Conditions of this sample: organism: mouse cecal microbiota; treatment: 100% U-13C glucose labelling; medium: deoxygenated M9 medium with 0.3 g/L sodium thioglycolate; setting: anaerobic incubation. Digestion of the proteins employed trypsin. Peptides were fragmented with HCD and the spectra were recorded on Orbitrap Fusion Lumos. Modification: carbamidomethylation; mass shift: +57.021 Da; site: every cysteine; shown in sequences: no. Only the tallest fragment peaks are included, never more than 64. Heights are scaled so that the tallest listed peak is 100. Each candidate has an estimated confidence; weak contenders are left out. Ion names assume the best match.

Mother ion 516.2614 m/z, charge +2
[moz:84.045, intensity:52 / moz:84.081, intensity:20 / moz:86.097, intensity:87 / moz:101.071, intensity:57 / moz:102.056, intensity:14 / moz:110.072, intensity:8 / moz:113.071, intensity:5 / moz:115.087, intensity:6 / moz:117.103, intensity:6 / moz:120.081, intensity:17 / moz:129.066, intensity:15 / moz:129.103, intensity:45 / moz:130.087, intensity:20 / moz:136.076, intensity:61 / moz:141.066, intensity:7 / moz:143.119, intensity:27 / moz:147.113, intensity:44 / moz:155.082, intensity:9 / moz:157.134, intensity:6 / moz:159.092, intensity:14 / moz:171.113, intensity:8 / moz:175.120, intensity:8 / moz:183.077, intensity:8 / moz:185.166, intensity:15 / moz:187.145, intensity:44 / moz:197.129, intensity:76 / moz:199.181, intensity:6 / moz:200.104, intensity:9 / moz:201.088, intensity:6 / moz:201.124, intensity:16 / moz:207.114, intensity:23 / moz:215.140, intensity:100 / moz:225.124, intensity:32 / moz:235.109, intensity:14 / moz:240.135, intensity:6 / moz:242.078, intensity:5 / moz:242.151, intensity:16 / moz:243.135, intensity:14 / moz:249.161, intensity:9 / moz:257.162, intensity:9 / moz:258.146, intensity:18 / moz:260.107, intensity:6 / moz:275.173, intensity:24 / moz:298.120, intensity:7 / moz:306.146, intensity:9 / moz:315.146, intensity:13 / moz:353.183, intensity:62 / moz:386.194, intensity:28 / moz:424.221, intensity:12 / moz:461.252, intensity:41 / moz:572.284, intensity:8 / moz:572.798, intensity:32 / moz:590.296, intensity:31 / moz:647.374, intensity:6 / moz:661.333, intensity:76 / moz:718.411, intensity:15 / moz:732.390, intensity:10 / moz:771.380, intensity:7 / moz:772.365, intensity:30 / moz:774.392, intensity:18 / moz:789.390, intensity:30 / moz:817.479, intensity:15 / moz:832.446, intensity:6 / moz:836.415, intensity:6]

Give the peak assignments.
215.14 a2 | 86.10 L/I immonium | 661.33 y5 | 353.18 b3-H2O | 101.07 Q immonium | 84.05 E-H2O immonium | 129.10 y1-H2O | 147.11 y1 | 461.25 y3 | 225.12 b2-H2O | 590.30 y4 | 789.39 y6 | 772.37 y6-NH3 | 386.19 y6-H2O++ | 275.17 y2 | 130.09 y1-NH3 | 84.08 K-NH3 immonium | 258.15 y2-NH3 | 242.15 internal-LQ | 159.09 W immonium | 243.14 b2 | 102.06 a1 | 315.15 internal-WQ | 424.22 b4-H2O | 200.10 internal-QA | 257.16 y2-H2O | 183.08 internal-AE-H2O | 572.28 y4-H2O | 771.38 y6-H2O | 201.09 internal-AE

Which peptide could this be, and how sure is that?
ELQAEWQK
Confidence: secure, 99%

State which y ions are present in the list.
y1, y2, y3, y4, y5 and y6.

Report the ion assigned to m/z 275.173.
m/z 275.173 is due to y2, that is, the last 2 residues (QK), charge 1+.

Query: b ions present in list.
b2.

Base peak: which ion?
m/z 215.140 is due to a2, that is, the first 2 residues (EL), charge 1+, minus CO.